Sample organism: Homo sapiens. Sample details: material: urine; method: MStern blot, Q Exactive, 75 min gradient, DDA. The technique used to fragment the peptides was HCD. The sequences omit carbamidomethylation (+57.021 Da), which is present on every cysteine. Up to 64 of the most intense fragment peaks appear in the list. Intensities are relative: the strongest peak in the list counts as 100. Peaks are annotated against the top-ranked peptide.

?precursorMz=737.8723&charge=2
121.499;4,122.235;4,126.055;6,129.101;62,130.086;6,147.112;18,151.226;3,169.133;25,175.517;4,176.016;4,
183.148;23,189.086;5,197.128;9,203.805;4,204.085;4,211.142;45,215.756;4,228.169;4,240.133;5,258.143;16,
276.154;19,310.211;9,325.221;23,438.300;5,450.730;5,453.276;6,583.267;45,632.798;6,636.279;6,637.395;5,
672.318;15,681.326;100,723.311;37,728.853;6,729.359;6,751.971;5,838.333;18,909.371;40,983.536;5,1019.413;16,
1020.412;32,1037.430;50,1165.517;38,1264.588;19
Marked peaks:
| m/z | ion |
|---|---|
| 147.112 | y1 |
| 276.154 | y2 |
| 636.279 | y6 |
| 723.311 | y7 |
| 838.333 | y8 |
| 909.371 | y9 |
| 1037.430 | y10 |
| 1165.517 | y11 |
| 583.267 | y11++ |
| 1264.588 | y12 |
| 632.798 | y12++ |
| 681.326 | y13++ |
| 211.142 | b2 |
| 310.211 | b3 |
| 438.300 | b4 |
| 637.395 | b6 |
| 129.101 | y1-H2O |
| 130.086 | y1-NH3 |
| 258.143 | y2-H2O |
| 1019.413 | y10-H2O |
| 1020.412 | y10-NH3 |
| 672.318 | y13-H2O++ |
| 183.148 | a2 |
| 728.853 | precursor-H2O++ |
| 729.359 | precursor-NH3++ |
| 169.133 | PV-CO internal |
| 197.128 | PV internal |
| 228.169 | VK internal |
| 325.221 | PVK internal |
| 453.276 | PVKQ internal |
Matches:
1. IPVKQADSGSSEEK	0.99
Molecular formula: C61H103N17O25
Theoretical neutral mass: 1473.7311 Da
Intensity explained: 92%
Bonds covered: 10 of 13
Protein match: Osteopontin (SPP1, P10451)
Protein positions: 17-30
Precursor neutral mass: 1473.730 Da